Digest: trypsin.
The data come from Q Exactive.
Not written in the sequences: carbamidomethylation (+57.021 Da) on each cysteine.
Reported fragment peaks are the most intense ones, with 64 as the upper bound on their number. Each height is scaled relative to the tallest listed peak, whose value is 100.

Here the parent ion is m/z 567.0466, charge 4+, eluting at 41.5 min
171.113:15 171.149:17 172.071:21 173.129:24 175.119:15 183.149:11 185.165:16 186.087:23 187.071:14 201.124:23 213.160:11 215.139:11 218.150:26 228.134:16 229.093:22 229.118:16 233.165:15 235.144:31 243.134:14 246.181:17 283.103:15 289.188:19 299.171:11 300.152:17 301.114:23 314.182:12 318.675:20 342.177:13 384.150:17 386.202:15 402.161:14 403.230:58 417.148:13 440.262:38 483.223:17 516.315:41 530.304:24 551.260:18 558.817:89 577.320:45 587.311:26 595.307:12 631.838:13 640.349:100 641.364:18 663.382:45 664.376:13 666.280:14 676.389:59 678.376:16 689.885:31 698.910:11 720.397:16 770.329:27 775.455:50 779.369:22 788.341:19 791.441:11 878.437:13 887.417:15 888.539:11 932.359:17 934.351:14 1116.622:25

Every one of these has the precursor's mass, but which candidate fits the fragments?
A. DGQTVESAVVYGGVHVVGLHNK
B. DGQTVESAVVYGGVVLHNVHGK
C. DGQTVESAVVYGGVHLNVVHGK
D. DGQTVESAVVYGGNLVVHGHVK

Candidate D. b and y ions that find a matching peak: 9 for A, 10 for B, 10 for C and 15 for D.

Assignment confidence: 0.99
Peak annotations: 171.11 (internal AV), 172.07 (internal GN), 173.13 (internal TV-28), 185.17 (internal LV-28), 186.09 (internal GQ), 201.12 (internal TV), 213.16 (internal LV), 228.13 (internal NL), 229.09 (internal GGN), 229.12 (internal VE), 246.18 (y2), 283.10 (b3-18), 301.11 (b3), 342.18 (internal GGNL), 384.15 (b4-18), 386.20 (internal GQTV), 402.16 (b4), 440.26 (y4), 483.22 (b5-18), 530.30 (y10(2+)), 558.82 (y11(2+)), 577.32 (y5), 631.84 (y12-17(2+)), 640.35 (y12(2+)), 676.39 (y6), 689.89 (y13(2+)), 770.33 (b8-18), 775.46 (y7), 788.34 (b8), 887.42 (b9), 888.54 (y8), 1116.62 (y11)